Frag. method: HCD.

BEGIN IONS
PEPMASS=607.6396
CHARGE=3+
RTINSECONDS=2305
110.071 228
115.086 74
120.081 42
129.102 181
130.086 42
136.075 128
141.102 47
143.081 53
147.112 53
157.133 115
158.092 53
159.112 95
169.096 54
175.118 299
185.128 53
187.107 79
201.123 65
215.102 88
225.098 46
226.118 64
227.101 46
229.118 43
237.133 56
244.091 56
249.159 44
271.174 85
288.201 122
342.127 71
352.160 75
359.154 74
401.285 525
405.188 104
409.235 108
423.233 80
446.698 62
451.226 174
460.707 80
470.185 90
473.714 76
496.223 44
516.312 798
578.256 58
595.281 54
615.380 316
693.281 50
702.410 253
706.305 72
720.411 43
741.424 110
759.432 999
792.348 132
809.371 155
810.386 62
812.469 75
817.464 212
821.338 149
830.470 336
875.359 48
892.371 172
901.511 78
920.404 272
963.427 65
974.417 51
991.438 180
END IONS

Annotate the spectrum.
175.118 y1+ +R, 288.201 y2+ +L, 401.285 y3+ +I, 516.312 y4+ +D, 615.380 y5+ +V, 702.410 y6+ +S, 759.432 y7+ +G, 830.470 y8+ +A, 901.511 y9+ +A, 215.102 b2+ +VD, 451.226 b4+ +VH, 226.118 b4++, 792.348 b7+ +PED, 920.404 b8+ +Q, 460.707 b8++, 991.438 b9+ +A, 496.223 b9++, 158.092 y1-NH3+, 271.174 y2-NH3+, 741.424 y7-H2O+, 974.417 b9-NH3+, 187.107 a2+, 423.233 a4+, 115.086 int AA-CO, 143.081 int AA, 201.123 int DI-CO, 227.101 int PE, 229.118 int DI, 237.133 int VH, 244.091 int DQ, 342.127 int PED, 352.160 int DVH, 359.154 int GSVD, 470.185 int PEDQ, 110.071 H immonium

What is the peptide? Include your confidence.
VDVHPEDQAAGSVDILR (confidence 99%)

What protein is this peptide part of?
Tuftelin (TUFT1, Q9NNX1), residues 11 to 27.

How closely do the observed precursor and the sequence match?
theoretical_mz=607.6428; error=-5.2 ppm.

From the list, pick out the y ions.
y1, y2, y3, y4, y5, y6, y7, y8 and y9.

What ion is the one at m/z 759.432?
The annotation at m/z 759.432 is y7+, which stands for the last 7 residues (GSVDILR), charge 1+.